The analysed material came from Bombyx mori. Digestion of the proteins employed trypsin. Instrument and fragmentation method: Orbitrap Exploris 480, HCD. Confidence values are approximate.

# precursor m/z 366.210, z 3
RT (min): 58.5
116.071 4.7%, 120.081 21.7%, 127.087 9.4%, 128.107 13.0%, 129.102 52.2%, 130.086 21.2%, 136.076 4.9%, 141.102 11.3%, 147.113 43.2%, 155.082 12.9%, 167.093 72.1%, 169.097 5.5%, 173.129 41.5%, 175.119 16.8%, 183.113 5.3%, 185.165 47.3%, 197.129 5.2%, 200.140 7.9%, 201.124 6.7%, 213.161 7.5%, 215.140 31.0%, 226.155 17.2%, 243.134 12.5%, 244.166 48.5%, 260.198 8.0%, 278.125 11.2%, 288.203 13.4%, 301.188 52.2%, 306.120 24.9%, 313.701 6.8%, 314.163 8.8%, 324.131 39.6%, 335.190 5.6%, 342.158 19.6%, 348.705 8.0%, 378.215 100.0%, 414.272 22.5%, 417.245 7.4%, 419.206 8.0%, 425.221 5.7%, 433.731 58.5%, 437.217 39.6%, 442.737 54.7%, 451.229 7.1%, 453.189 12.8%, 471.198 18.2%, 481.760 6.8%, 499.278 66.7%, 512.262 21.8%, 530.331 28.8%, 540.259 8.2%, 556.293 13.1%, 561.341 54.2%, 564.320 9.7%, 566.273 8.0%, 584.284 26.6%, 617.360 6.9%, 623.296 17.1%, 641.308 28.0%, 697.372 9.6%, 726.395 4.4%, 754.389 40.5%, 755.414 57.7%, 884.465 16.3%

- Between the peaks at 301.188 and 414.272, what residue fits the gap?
  Observed difference: 113.084. Matching residue: leucine or isoleucine (L/I). Residue mass: 113.084.

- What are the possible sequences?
  1) VLEH(cam)FLGPK (90%)

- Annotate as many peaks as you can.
  * 147.113 = y1
* 244.166 = y2
* 301.188 = y3
* 414.272 = y4
* 561.341 = y5
* 755.414 = y6
* 378.215 = y6++
* 884.465 = y7
* 442.737 = y7++
* 499.278 = y8++
* 213.161 = b2
* 129.102 = y1-H2O
* 130.086 = y1-NH3
* 226.155 = y2-H2O
* 433.731 = y7-H2O++
* 185.165 = a2
* 127.087 = int GP-CO
* 155.082 = int GP
* 215.140 = int LE-CO
* 243.134 = int LE
* 306.120 = int EH(cam)-H2O
* 314.163 = int H(cam)F-CO
* 324.131 = int EH(cam)
* 342.158 = int H(cam)F
* 419.206 = int LEH(cam)-H2O
* 437.217 = int LEH(cam)
* 453.189 = int EH(cam)F-H2O
* 471.198 = int EH(cam)F
* 512.262 = int H(cam)FLG
* 584.284 = int LEH(cam)F
* 120.081 = imm(F)

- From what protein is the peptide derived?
  Apolipophorins (A0A8R2AHC4), residues 667 to 675; the same sequence is also encoded elsewhere (other genes: 2).

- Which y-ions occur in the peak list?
  y1, y2, y3, y4, y5, y6, y7 and y8.

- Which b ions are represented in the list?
  b2.

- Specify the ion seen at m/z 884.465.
  The ion observed at m/z 884.465 is y7. It represents the last 7 residues (EHFLGPK), charge 1+.